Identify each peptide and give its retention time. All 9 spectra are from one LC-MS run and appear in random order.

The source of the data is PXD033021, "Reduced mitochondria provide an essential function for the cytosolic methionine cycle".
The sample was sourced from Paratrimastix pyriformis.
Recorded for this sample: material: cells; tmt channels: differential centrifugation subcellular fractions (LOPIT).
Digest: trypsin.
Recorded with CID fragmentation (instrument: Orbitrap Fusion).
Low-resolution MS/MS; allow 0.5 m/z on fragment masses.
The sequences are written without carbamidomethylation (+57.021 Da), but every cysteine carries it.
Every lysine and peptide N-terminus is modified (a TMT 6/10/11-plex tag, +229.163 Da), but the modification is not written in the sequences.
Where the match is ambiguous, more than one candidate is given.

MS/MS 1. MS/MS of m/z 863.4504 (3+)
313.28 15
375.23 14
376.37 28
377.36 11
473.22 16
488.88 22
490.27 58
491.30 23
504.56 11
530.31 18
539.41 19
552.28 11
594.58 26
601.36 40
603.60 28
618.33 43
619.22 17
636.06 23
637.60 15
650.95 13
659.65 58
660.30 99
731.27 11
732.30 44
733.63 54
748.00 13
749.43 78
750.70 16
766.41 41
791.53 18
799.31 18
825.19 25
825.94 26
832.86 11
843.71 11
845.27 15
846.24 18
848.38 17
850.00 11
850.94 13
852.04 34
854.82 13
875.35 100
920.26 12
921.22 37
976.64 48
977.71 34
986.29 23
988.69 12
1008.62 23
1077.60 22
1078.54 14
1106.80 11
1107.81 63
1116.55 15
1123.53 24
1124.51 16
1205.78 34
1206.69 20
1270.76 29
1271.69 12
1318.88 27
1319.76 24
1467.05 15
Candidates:
- FIM(+15.99)EPITQIFDCVMQNK - 99%
Assigned peaks:
375.23 y_4²⁺
376.37 y_1
490.27 y_2 or b_2
594.58 b_8-H2O²⁺
603.60 b_8²⁺
618.33 y_3
619.22 y_3 isotope
636.06 y_8²⁺
650.95 b_9-H2O²⁺
660.30 b_9²⁺
733.63 b_10²⁺
749.43 y_4
766.41 b_4
848.38 y_5
976.64 b_6 or y_14²⁺
986.29 b_14²⁺
1008.62 y_6
1077.60 b_7
1078.54 b_7 isotope
1106.80 y_16²⁺
1123.53 y_7
1124.51 y_7 isotope
1205.78 b_8
1206.69 b_8 isotope
1270.76 y_8
1271.69 y_8 isotope
1318.88 b_9
1319.76 b_9 isotope
RT: 169.8 min

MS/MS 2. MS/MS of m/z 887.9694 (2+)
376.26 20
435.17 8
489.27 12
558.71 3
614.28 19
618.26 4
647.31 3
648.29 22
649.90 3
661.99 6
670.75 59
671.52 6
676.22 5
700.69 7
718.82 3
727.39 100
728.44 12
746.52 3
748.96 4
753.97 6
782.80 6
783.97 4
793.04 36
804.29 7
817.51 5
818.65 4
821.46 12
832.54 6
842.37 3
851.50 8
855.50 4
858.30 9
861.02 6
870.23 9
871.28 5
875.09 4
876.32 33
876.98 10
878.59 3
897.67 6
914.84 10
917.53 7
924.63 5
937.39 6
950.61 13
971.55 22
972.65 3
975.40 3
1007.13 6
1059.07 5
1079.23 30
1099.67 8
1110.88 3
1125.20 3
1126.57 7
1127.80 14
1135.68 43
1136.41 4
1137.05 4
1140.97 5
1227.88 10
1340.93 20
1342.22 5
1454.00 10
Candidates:
- TEGMPLLQQILMGD - 99%
Assigned peaks:
435.17 y_4
489.27 a_3
648.29 b_4
676.22 y_6
727.39 b_5-H2O
728.44 b_5-H2O isotope
858.30 b_6
917.53 y_8
971.55 b_7
972.65 b_7 isotope
1099.67 b_8
1127.80 y_10
1227.88 b_9
1340.93 b_10
1454.00 b_11
RT: 185.9 min

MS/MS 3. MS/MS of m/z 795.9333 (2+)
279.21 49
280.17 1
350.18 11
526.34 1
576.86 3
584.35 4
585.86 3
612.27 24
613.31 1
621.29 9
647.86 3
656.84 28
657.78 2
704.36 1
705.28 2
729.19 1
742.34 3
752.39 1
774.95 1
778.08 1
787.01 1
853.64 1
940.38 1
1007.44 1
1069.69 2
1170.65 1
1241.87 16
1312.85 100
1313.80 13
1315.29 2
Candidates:
- IQLPATSETAAPY - 99%
Assigned peaks:
279.21 y_2
350.18 y_3
584.35 b_3
853.64 b_6
1069.69 b_8
1170.65 b_9
1241.87 b_10
1312.85 b_11
1313.80 b_11 isotope
RT: 123.2 min

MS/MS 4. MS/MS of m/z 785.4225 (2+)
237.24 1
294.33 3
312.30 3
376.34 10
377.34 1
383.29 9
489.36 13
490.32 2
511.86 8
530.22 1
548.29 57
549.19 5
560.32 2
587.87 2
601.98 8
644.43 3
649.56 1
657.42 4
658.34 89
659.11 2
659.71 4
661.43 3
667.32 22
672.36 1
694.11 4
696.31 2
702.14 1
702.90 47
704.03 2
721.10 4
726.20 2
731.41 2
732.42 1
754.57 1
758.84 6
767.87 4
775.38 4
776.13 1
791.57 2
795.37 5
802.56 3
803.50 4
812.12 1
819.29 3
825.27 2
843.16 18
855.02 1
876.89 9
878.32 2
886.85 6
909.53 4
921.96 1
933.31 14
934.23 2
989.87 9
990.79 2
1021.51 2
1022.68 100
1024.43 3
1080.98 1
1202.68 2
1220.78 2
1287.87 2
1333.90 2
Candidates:
- ESSYVNIPTIAF - 99%
Assigned peaks:
548.29 y_5
549.19 y_5 isotope
661.43 y_6
696.31 b_4
775.38 y_7
795.37 b_5
909.53 b_6
1022.68 b_7
RT: 154.3 min

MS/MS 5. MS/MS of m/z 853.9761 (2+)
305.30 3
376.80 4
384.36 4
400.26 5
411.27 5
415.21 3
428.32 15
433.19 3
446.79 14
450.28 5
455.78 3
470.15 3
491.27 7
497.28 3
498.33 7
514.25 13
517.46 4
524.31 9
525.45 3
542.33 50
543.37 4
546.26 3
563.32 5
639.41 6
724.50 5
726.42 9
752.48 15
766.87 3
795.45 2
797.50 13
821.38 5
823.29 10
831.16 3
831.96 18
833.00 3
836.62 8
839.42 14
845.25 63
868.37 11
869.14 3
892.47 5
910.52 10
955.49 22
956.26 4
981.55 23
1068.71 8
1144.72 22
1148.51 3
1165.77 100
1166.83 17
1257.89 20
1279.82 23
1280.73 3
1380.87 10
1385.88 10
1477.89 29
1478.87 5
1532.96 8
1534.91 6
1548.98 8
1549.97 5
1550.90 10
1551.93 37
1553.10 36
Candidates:
- PTNPLSAAYIQFR - 99%
Assigned peaks:
305.30 y_2-NH3
400.26 a_2
428.32 b_2
433.19 y_3-NH3
450.28 y_3
514.25 a_3
524.31 b_3-H2O
542.33 b_3
543.37 b_3 isotope
546.26 y_4-NH3
563.32 y_4
639.41 b_4
724.50 a_5
726.42 y_5
752.48 b_5
797.50 y_6
821.38 b_6-H2O
839.42 b_6
845.25 prec-H2O²⁺
868.37 y_7
892.47 b_7-H2O
910.52 b_7
955.49 y_8
981.55 b_8
1068.71 y_9
1144.72 b_9
1148.51 y_10-NH3
1165.77 y_10
1166.83 y_10 isotope
1257.89 b_10
1279.82 y_11
1280.73 y_11 isotope
1380.87 y_12
1385.88 b_11
1532.96 b_12
RT: 118.0 min

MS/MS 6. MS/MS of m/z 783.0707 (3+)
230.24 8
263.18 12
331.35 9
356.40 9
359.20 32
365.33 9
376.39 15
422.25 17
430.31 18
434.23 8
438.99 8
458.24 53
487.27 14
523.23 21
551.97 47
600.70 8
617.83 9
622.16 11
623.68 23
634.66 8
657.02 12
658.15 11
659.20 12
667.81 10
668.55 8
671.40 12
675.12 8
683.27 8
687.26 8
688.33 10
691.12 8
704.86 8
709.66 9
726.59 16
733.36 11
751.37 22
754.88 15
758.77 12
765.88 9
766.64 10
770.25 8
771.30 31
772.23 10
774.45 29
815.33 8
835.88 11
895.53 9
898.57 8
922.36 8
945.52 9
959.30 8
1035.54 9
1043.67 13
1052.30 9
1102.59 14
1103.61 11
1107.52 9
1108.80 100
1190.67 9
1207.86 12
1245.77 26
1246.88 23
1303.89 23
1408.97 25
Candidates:
- GFHSALMEPILDEFEGVAR - 99%
Assigned peaks:
365.33 b_5²⁺
434.23 b_2
487.27 b_7²⁺
551.97 b_8²⁺
600.70 b_9²⁺
623.68 y_11²⁺
657.02 b_10²⁺
771.30 b_12²⁺
835.88 b_13²⁺
922.36 y_8
945.52 a_7
1035.54 y_9
1102.59 b_8
1103.61 b_8 isotope
1245.77 y_11
1246.88 y_11 isotope
RT: 142.4 min

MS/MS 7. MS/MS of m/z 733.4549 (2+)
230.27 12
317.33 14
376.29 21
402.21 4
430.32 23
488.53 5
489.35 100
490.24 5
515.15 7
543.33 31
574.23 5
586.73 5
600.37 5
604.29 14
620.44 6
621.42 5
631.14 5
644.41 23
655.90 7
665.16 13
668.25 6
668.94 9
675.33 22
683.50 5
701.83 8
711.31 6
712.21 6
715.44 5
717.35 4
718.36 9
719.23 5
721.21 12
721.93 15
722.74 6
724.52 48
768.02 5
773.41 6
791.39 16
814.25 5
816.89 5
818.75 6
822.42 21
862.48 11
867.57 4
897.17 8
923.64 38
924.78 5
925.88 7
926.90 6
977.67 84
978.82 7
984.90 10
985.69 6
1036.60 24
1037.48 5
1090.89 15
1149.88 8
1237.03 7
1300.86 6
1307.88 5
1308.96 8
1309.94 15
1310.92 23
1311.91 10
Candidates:
- SLLTFADLK - 99%
Assigned peaks:
317.33 b_1
376.29 y_1
402.21 a_2
430.32 b_2
489.35 y_2
490.24 y_2 isotope
543.33 b_3
604.29 y_3
644.41 b_4
675.33 y_4
724.52 prec-H2O²⁺
773.41 b_5-H2O
791.39 b_5
822.42 y_5
862.48 b_6
923.64 y_6
924.78 y_6 isotope
977.67 b_7
978.82 b_7 isotope
1036.60 y_7
1037.48 y_7 isotope
1149.88 y_8
RT: 130.7 min

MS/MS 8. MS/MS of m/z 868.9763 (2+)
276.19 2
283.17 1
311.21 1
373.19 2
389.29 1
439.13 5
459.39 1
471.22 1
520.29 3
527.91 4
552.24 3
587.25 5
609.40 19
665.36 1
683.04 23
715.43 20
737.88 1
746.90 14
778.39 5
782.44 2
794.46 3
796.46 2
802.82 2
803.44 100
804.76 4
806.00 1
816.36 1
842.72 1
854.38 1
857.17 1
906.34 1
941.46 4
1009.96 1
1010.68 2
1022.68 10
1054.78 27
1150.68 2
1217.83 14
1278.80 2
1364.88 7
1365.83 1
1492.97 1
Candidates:
- GTAQQPEIYFQLL - 99%
Assigned peaks:
520.29 y_4
587.25 b_4
715.43 b_5
778.39 y_6-H2O
794.46 b_6-H2O
941.46 b_7
1022.68 y_8
1054.78 b_8
1150.68 y_9
1217.83 b_9
1278.80 y_10
1364.88 b_10
1365.83 b_10 isotope
RT: 158.9 min

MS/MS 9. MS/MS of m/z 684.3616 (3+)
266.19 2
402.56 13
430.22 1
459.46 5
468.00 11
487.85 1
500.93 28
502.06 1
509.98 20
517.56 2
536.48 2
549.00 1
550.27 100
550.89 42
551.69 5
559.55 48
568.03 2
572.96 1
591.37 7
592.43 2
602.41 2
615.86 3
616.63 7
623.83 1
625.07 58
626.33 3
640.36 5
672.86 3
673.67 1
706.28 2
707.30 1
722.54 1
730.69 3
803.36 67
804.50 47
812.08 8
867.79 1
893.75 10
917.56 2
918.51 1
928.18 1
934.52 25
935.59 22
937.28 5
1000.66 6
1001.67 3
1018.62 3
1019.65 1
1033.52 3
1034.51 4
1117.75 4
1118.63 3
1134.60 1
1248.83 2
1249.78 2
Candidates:
- SITASDLTVMPDPATFR - 99%
Assigned peaks:
468.00 y_8²⁺
500.93 b_8-H2O²⁺
509.98 b_8²⁺
550.27 b_9-H2O²⁺
559.55 b_9²⁺
591.37 y_5
592.43 y_5 isotope
602.41 b_4
625.07 b_10²⁺
672.86 y_12-H2O²⁺
803.36 y_7
917.56 b_7
918.51 b_7 isotope
934.52 y_8
1000.66 b_8-H2O
1001.67 b_8-H2O isotope
1018.62 b_8
1019.65 b_8 isotope
1033.52 y_9
1117.75 b_9
1118.63 b_9 isotope
1134.60 y_10
1248.83 b_10
RT: 129.1 min